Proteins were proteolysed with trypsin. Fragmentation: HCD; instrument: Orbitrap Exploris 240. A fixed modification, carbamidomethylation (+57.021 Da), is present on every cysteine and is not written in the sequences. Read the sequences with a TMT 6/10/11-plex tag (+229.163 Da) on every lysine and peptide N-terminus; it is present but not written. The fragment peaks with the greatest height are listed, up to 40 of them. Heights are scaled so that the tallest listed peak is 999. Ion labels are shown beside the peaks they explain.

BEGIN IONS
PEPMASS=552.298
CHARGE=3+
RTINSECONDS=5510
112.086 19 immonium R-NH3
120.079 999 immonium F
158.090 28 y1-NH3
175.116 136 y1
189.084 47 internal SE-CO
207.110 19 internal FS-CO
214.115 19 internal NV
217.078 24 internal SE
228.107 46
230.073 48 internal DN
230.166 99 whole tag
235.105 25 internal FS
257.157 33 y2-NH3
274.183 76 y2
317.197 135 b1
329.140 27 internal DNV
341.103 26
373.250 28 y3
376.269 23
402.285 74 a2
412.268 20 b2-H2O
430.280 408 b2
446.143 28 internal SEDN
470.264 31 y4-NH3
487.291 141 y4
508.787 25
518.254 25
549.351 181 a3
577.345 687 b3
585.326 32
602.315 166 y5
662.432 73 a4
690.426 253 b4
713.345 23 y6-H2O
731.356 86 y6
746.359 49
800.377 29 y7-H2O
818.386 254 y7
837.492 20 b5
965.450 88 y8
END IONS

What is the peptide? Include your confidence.
SLFLFSEDNVVR
Match probability: 99%

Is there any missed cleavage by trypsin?
Zero.

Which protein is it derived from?
Voltage-dependent P/Q-type calcium channel subunit alpha-1A (Cacna1a, P97445), residues 79 to 90 (other genes whose proteins hold it: 1).